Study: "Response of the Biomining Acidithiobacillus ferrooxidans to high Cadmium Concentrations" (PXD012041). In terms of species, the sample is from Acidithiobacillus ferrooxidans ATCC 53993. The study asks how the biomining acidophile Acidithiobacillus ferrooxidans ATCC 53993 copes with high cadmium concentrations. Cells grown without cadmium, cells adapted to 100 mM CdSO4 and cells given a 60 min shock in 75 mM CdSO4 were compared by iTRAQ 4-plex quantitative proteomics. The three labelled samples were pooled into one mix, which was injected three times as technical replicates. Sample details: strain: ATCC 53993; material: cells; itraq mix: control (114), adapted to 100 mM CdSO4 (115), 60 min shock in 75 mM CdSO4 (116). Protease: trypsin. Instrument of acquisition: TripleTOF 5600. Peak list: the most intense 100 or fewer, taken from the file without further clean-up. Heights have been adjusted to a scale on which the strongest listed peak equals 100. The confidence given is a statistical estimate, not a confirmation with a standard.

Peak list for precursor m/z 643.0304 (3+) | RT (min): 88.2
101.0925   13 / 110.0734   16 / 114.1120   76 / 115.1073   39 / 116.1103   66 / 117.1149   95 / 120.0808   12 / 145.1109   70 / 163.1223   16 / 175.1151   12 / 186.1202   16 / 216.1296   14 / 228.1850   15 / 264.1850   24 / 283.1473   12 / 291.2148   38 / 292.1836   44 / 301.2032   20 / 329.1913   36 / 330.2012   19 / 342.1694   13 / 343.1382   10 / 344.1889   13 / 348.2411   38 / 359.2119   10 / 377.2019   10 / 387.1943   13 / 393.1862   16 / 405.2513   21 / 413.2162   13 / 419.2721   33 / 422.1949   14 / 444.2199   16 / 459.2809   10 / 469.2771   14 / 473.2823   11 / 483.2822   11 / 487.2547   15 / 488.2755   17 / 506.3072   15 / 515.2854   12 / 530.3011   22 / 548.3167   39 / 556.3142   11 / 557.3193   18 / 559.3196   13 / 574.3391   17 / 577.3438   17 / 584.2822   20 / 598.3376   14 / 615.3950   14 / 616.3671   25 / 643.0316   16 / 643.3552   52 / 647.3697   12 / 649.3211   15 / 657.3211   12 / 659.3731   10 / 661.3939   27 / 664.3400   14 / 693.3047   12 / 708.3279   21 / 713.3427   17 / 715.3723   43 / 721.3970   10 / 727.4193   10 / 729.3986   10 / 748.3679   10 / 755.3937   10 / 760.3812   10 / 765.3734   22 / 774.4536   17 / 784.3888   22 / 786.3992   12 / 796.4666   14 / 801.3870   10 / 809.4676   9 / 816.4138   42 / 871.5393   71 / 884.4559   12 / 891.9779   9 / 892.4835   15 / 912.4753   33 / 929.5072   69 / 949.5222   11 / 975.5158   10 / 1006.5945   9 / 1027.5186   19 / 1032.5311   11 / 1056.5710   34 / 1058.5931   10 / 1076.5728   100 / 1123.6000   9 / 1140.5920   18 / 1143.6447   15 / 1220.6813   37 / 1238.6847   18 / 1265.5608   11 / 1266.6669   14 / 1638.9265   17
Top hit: [+144.1021]-FYEEAK[+144.1021]PLIEAGK[+144.1021]
Estimated probability: 0.99
Alternative assignments: nothing close
PTMs: an iTRAQ 4-plex tag on the N-terminus, an iTRAQ 4-plex tag on K6 and an iTRAQ 4-plex tag on K13
Precursor mass error: -7.0 ppm
Bonds covered: 8 of 12
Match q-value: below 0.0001
Protein: Thiol:disulfide interchange protein DsbG (DN052_00115, A0A2W1KQH2)
Protein's organism: Acidithiobacillus ferrooxidans
Stretches of unproven order: Y2-E3, E4-K6, P7-L8
Fragment ions: {"114.11": "tag reporter", "115.11": "tag reporter", "116.11": "tag reporter", "117.11": "tag reporter", "120.08": "Imm-F", "145.11": "whole tag", "264.19": "a1", "291.21": "y1", "292.18": "b1", "348.24": "y2", "419.27": "y3", "473.28": "int EAK[+144.1021]", "530.30": "y4-H2O", "548.32": "y4", "584.28": "b3", "643.03": "prec 3+", "661.39": "y5", "809.47": "y12-H2O 2+", "871.54": "y7", "1056.57": "b6"}